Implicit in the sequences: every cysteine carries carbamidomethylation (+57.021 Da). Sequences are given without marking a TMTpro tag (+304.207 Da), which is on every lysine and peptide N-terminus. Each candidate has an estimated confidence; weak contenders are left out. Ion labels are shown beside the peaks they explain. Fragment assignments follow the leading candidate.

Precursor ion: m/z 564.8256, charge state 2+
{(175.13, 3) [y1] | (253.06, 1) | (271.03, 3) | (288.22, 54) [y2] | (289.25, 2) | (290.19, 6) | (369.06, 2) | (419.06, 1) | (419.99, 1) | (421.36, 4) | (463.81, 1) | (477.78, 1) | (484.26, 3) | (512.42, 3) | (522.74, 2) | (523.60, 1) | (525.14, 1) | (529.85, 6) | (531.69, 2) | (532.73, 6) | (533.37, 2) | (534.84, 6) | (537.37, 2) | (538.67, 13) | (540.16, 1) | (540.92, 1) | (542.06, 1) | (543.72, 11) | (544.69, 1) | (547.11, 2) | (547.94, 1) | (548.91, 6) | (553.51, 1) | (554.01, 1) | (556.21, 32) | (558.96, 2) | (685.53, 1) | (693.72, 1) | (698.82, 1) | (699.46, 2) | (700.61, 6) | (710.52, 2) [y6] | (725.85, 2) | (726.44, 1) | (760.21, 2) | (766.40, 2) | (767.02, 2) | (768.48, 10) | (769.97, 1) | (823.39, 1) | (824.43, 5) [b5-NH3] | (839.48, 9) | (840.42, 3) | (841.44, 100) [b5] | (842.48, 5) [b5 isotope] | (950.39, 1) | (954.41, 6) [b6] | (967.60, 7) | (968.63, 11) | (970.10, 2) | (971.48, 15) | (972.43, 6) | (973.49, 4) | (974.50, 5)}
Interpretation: NHGLDLR (confidence 80%)
Observed mass: 1127.637 Da

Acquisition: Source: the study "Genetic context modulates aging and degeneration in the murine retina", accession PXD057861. Derived from Mus musculus. Half retinas extracted in methanol:acetonitrile:water, protein pellets resolubilized, reduced, alkylated, trypsin digested, C18 cleaned, TMTpro 16-plex labelled with pooled carrier; nanoLC 180 min on Orbitrap Eclipse with FAIMS, SPS MS3 real-time search, positive mode. Sample conditions: material: retina; mixed conditions: nine mouse strains at 4, 12 and 18 months, both sexes, plus pooled carrier channel. Digestion: trypsin. Tandem mass spectra were obtained on Orbitrap Eclipse by means of CID fragmentation. Fragment tolerance: 0.5 m/z.